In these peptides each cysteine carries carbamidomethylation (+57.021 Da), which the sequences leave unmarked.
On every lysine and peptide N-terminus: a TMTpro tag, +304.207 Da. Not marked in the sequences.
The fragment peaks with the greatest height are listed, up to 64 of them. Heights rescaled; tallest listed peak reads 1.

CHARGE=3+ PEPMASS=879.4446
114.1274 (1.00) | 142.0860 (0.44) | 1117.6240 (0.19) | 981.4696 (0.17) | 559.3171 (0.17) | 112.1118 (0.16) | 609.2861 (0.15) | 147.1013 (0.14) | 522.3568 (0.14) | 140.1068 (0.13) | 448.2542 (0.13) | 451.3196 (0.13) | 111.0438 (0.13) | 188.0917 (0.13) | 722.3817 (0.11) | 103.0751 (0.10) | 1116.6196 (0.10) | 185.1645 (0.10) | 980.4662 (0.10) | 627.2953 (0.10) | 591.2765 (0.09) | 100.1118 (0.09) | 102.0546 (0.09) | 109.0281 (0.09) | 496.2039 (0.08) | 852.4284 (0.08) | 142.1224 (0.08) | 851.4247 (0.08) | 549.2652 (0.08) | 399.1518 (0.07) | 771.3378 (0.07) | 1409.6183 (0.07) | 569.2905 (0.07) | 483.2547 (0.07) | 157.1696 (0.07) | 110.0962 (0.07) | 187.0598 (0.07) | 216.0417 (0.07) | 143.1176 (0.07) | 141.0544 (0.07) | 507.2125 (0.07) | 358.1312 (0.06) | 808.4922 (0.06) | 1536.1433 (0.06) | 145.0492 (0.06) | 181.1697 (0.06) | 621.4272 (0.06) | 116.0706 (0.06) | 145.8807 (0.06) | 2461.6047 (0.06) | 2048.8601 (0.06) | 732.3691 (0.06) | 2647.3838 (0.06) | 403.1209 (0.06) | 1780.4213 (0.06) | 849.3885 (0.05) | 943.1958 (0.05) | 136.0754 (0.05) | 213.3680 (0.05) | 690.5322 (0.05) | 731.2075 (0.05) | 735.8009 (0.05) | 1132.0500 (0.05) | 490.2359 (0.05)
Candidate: ACSVEELY(+79.97)AIPPDADVAK
Confidence: 0.90
Chemical formula: C101[13C]14H185N22[15N]4O39PS
Calculated mass: 2635.3102 Da
Mass error: +0.7 ppm
Intensity explained: 15%
Bond coverage: 7 of 17
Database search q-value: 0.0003
Species: Homo sapiens
Marked peaks:
| m/z | ion |
|---|---|
| 522.3568 | y_2 |
| 451.3196 | y_1 |
| 722.3817 | b_4 |
| 1116.6196 | y_8 |
| 980.4662 | b_6 |
| 102.0546 | imm E |
| 852.4284 | b_5 iso1 |
| 851.4247 | b_5 |
| 216.0417 | imm Y(ph) |
| 621.4272 | y_3 |
| 136.0754 | imm Y |

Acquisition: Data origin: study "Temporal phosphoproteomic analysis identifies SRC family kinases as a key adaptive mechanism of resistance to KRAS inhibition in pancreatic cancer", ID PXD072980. The biological source of the sample is Homo sapiens. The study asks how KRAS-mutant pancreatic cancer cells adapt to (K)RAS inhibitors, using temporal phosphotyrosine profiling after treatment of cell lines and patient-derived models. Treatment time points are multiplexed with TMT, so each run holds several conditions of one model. Experimental condition: strain: SW1990; material: pancreatic cancer cells. For digestion, trypsin was used. Instrument: Orbitrap Exploris 480 (fragmentation by HCD).